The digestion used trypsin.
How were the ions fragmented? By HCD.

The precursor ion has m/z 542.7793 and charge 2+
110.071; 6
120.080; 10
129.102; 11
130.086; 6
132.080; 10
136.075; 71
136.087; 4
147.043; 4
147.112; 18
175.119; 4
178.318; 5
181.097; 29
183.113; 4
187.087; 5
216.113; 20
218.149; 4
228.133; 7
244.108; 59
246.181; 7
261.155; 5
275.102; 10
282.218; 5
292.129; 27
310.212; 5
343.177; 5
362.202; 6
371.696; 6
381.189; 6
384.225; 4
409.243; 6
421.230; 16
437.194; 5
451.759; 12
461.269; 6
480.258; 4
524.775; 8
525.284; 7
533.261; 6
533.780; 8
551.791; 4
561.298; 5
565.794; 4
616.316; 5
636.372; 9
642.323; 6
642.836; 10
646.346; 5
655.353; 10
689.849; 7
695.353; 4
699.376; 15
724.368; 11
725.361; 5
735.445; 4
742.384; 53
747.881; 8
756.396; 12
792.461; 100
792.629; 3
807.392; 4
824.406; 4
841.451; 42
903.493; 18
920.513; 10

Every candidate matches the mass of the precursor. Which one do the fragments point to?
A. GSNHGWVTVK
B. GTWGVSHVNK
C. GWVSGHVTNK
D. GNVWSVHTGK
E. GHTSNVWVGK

C fits best.

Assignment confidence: 0.99
Labelled peaks: y1 +K at 147.112 | y2 +N at 261.155 | y3 +T at 362.202 | y4 +V at 461.269 | y6 +GH at 655.353 | y7 +S at 742.384 | y7^2 at 371.696 | y8 +V at 841.451 | y8^2 at 421.230 | b2 +GW at 244.108 | b3 +V at 343.177 | b8 at 824.406 | y1-H2O at 129.102 | y1-NH3 at 130.086 | y7-H2O at 724.368 | y7-NH3 at 725.361 | a2 at 216.113 | precursor-H2O^2 at 533.780 | VSGH internal at 381.189 | Imm-H at 110.071